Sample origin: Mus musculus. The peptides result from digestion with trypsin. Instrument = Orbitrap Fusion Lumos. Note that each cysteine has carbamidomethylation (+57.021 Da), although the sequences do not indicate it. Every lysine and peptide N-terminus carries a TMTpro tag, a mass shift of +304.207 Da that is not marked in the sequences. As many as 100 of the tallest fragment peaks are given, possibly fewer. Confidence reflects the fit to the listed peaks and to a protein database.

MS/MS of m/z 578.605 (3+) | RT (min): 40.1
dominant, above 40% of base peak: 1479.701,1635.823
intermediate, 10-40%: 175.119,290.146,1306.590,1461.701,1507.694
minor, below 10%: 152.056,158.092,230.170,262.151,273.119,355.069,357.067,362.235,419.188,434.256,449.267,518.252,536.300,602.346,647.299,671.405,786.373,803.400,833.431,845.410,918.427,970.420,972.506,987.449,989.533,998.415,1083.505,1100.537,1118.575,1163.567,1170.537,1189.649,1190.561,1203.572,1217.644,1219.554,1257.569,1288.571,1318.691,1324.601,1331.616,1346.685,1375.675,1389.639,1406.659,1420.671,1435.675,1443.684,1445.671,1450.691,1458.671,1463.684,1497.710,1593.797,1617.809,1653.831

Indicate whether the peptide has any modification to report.
Yes. Reportable: phosphorylation on S5.

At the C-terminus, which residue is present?
Arginine, symbol R.

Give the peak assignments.
175.119 -> y1; 290.146 -> y2; 419.188 -> y3; 518.252 -> y4; 647.299 -> y5; 803.400 -> y6; 918.427 -> y7; 362.235 -> b1; 449.267 -> b2; 536.300 -> b3; 158.092 -> y1-NH3; 273.119 -> y2-NH3; 786.373 -> y6-NH3; 987.449 -> y8-H3PO4; 1100.537 -> y9-H3PO4; 833.431 -> b6-H3PO4; 989.533 -> b7-H3PO4; 1118.575 -> b8-H3PO4; 1217.644 -> b9-H3PO4; 1346.685 -> b10-H3PO4; 1461.701 -> b11-H3PO4

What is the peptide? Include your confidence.
GSSLS(+79.97)DREVEDR
Match confidence: 98%
Competing matches: none

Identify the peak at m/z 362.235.
m/z 362.235 is b1: the first residue (G), charge 1+.

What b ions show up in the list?
b1, b2 and b3.

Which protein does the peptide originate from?
Cytoplasmic dynein 2 intermediate chain 1 (Dync2i1, Q8C761), residues 248 to 259.

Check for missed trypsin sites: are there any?
1; cleavage was missed after R7.